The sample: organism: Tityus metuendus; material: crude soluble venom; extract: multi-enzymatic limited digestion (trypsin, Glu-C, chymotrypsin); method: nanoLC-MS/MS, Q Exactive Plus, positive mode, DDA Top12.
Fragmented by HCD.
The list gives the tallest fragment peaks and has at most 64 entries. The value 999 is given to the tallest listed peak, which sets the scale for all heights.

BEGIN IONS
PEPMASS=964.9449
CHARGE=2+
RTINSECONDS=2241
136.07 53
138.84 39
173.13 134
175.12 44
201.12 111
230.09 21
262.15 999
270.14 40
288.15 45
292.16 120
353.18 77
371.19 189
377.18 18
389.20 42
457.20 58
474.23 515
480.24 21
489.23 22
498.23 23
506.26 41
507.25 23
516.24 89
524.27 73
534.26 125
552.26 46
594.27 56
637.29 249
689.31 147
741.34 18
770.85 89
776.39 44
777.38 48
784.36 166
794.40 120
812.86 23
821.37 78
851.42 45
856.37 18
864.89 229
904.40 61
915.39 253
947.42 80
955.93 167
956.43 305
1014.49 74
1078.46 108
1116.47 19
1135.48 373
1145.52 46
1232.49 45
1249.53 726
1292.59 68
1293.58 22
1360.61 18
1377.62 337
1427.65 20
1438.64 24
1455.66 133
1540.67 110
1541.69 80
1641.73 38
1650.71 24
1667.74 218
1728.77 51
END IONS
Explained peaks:
  175.12 y1+
  262.15 y2+
  377.18 y3+
  474.23 y4+
  637.29 y5+
  784.36 y6+
  915.39 y7+
  1078.46 y8+
  1135.48 y9+
  1249.53 y10+
  1377.62 y11+
  689.31 y11++
  1540.67 y12+
  770.85 y12++
  1641.73 y13+
  821.37 y13++
  1728.77 y14+
  864.89 y14++
  201.12 b2+
  288.15 b3+
  389.20 b4+
  552.26 b5+
  794.40 b7+
  851.42 b8+
  1014.49 b9+
  1145.52 b10+
  1292.59 b11+
  1455.66 b12+
  1667.74 b14+
  457.20 y4-NH3+
  1232.49 y10-NH3+
  812.86 y13-NH3++
  856.37 y14-NH3++
  270.14 b3-H2O+
  371.19 b4-H2O+
  534.26 b5-H2O+
  776.39 b7-H2O+
  777.38 b7-NH3+
  1650.71 b14-NH3+
  173.13 a2+
  524.27 a5+
  1427.65 a12+
  955.93 prec-H2O++
  956.43 prec-NH3++
  292.16 int. YK
  480.24 int. STYK
  136.07 immonium Y
Putative peptide: SLSTYKNGYMFYPDSR
Probability: 99%
Calculated monoisotopic mass: 1927.8774 Da
Precursor error: -1.1 ppm
Intensity explained: 91%
Order not shown by the fragments: S1-L2